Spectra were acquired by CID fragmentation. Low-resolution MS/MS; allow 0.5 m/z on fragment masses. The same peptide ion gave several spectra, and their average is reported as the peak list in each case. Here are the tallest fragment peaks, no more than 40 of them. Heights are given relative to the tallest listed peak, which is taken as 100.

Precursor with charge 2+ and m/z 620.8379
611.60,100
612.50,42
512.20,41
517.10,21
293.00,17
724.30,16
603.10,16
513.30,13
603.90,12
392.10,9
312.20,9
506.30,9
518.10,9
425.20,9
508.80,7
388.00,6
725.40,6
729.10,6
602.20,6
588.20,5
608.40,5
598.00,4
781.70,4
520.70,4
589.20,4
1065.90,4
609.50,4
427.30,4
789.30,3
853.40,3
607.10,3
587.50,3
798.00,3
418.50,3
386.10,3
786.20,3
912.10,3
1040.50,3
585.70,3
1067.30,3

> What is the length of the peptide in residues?
Residue count: 10.

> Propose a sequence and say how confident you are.
Q[Gln->pyro-Glu]LYEVLSLHR (0.99)

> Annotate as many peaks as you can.
  312.20 y2
  388.00 b3
  425.20 y3
  427.30 y7++
  508.80 y8++
  512.20 y4
  513.30 y4 iso1
  517.10 b4
  518.10 b4 iso1
  588.20 a5
  611.60 precursor-H2O++
  724.30 y6
  725.40 y6 iso1
  729.10 b6
  853.40 y7

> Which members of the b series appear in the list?
b3, b4 and b6.

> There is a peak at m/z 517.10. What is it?
m/z 517.10: b4, the first 4 residues (QLYE), charge 1+.